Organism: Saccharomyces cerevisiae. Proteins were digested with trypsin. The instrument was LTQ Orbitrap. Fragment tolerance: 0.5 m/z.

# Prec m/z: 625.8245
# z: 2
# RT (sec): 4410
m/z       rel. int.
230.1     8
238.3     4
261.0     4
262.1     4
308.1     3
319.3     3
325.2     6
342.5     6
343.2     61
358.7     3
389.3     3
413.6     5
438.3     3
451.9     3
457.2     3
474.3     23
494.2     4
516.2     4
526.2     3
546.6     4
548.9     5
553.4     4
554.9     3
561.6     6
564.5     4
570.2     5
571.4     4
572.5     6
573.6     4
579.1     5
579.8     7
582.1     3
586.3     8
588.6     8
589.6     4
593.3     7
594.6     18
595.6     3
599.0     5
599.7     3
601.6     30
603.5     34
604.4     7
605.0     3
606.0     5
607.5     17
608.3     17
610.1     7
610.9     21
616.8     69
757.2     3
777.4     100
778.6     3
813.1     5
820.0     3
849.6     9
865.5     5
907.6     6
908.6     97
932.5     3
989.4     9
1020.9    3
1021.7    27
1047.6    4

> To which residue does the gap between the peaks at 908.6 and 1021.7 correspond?
Measured gap 113.1 versus residue mass 113.1: a match to leucine or isoleucine (L/I).

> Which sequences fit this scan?
* NDIMPEILDGK[Label:13C(6)], probability 0.98

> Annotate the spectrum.
777.4 y7
908.6 y8
616.8 precursor-H2O^2+
343.2 b3
1021.7 y9
474.3 b4
230.1 b2
778.6 y7 isotope
457.2 b4-NH3
308.1 y3-NH3
438.3 y4
389.3 y7^2+

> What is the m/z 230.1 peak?
m/z 230.1 is assigned as b2, that is, the first 2 residues (ND), charge 1+.

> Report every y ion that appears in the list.
y4, y7, y8 and y9.